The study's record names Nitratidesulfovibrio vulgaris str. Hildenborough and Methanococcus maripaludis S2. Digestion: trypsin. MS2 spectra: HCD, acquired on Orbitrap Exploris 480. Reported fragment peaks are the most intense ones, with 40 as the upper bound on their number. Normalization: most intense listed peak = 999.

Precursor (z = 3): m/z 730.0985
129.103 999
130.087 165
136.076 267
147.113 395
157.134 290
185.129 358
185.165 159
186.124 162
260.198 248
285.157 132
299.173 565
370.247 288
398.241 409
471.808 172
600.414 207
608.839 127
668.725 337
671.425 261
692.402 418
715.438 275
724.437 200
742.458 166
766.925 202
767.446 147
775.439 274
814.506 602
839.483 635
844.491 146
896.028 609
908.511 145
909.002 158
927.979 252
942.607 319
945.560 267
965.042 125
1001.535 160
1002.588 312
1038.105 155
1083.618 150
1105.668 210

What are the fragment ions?
147.113 (y(1)); 260.198 (y(2)); 600.414 (y(5)); 715.438 (y(6)); 814.506 (y(7)); 942.607 (y(8)); 471.808 (y(8)++); 1105.668 (y(9)); 775.439 (y(14)++); 839.483 (y(15)++); 896.028 (y(16)++); 945.560 (y(17)++); 1002.588 (y(18)++); 668.725 (y(18)+++); 1038.105 (y(19)++); 692.402 (y(19)+++); 185.129 (b(2)); 299.173 (b(3)); 398.241 (b(4)); 1083.618 (b(11)); 908.511 (b(17)++); 965.042 (b(18)++); 129.103 (y(1)-H2O); 130.087 (y(1)-NH3); 766.925 (y(14)-NH3++); 157.134 (a(2)); 370.247 (a(4)); 285.157 (internal ANV); 136.076 (imm Y)

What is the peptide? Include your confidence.
IANVLKQSGTAYKVDVQLLK (very high, 99%)